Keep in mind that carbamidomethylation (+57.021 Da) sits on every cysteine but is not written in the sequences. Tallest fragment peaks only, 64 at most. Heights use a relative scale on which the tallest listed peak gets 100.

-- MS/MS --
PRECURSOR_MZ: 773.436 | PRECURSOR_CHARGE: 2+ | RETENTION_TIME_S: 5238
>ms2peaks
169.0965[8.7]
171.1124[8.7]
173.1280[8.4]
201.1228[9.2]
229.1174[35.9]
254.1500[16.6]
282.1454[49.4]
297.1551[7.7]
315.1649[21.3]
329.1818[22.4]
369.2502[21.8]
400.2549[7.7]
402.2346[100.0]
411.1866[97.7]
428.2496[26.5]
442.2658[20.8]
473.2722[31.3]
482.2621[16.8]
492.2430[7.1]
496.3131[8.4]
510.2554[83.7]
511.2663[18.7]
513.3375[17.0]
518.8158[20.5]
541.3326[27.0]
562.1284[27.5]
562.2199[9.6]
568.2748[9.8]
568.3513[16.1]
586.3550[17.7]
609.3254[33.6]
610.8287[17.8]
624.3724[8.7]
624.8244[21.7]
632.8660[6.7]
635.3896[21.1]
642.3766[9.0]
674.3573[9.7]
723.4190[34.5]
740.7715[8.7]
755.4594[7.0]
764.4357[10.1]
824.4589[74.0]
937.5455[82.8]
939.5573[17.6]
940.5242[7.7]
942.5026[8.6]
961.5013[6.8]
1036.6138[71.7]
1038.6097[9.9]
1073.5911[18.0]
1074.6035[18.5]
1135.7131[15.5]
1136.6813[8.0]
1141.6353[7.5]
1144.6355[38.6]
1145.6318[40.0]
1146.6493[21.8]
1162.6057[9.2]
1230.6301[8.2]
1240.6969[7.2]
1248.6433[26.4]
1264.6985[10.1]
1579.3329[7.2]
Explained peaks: 402.2346 = y4 | 473.2722 = y5 | 586.3550 = y6 | 723.4190 = y7 | 824.4589 = y8 | 937.5455 = y9 | 1036.6138 = y10 | 518.8158 = y10(2+) | 568.3513 = y11(2+) | 632.8660 = y12(2+) | 282.1454 = b3 | 411.1866 = b4 | 510.2554 = b5 | 609.3254 = b6 | 1073.5911 = b10 | 1144.6355 = b11 | 492.2430 = b5-H2O | 942.5026 = b9-H2O | 254.1500 = a3 | 482.2621 = a5 | 764.4357 = precursor-H2O(2+) | 169.0965 = int AP | 171.1124 = int AV | 201.1228 = int VE-CO | 229.1174 = int VE | 1074.6035 = b10 M+1 | 1145.6318 = b11 M+1
Peptide call: [Gln->pyro-Glu]-QAVEVVITHLAPGTK
ID confidence: confident, 99%
Molecular formula: C70H116N18O21; Theoretical neutral mass: 1544.8562 Da; Matched intensity: 65%; Cleavages seen: 9 of 14; Protein: Calcium-regulated heat-stable protein 1 (CARHSP1, Q9Y2V2); Protein's organism: Homo sapiens; Order not fixed by the main ion series: Q1-V3, P12-K15

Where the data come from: Taxonomy: Homo sapiens. Experimental condition: strain: NB4; material: cells; medium: RPMI-1640; method: label-free nanoLC-MS/MS, Q Exactive, Top10 HCD. Dissociation method: HCD.